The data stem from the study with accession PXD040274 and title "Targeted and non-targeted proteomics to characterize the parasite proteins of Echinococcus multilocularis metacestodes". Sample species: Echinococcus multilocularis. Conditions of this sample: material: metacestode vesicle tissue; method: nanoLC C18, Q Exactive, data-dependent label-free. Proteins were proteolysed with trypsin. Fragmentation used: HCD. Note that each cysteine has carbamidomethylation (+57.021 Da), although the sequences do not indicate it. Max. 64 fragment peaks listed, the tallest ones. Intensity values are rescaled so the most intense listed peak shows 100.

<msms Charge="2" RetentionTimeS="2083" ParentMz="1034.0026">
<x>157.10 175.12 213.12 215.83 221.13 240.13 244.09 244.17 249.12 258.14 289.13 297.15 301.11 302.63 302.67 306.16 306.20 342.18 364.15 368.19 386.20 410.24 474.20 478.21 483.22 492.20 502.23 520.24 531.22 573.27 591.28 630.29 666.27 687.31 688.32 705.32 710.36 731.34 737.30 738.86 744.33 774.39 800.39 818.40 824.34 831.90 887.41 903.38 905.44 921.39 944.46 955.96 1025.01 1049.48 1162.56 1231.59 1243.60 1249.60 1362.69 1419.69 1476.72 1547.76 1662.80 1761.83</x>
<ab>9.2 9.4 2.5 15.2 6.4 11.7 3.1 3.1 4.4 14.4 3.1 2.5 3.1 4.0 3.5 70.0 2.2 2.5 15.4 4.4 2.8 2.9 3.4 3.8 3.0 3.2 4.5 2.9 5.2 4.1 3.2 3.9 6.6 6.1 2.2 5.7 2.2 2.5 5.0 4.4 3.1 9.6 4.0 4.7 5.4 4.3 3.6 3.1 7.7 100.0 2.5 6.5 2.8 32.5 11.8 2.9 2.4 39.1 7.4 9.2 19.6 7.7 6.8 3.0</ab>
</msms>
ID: GVTFDAGGISIKPSAGMGDMR, 0.99
Formula: C87H143N25O29S2; Share of listed intensity explained: 87%; Source protein: Leucine aminopeptidase protein (EmuJ_001133600, A0A068YN75); Residues: 321-341; Organism: Echinococcus multilocularis; Observed mass: 2065.991 Da; Order not fixed by the main ion series: G1-V2, G16-M17, G18-D19
Fragment annotation: y9 = 921.39 | y2 = 306.16 | y12 = 1249.60 | y10 = 1049.48 | y15 = 1476.72 | int. TFD = 364.15 | b3 = 258.14 | y11 = 1162.56 | b3-H2O = 240.13 | y16^2+ = 774.39 | y1 = 175.12 | b2 = 157.10 | y14 = 1419.69 | y16 = 1547.76 | b10 = 905.44 | y13 = 1362.69 | y17 = 1662.80 | y6 = 666.27 | y19^2+ = 955.96 | int. TF-CO = 221.13 | b8-H2O = 687.31 | b8 = 705.32 | y8 = 824.34 | y7 = 737.30 | b9 = 818.40 | b5-H2O = 502.23 | int. TF = 249.12 | y15^2+ = 738.86 | y17^2+ = 831.90 | b6-H2O = 573.27 | b9-H2O = 800.39 | b7-H2O = 630.29 | y4 = 478.21 | b10-H2O = 887.41 | b6 = 591.28 | y2-NH3 = 289.13 | y9-H2O = 903.38 | int. DAG = 244.09 | int. DAGG = 301.11 | b19 = 1761.83 | b5 = 520.24 | y12-H2O = 1231.59 | p-H2O^2+ = 1025.01 | y14^2+ = 710.36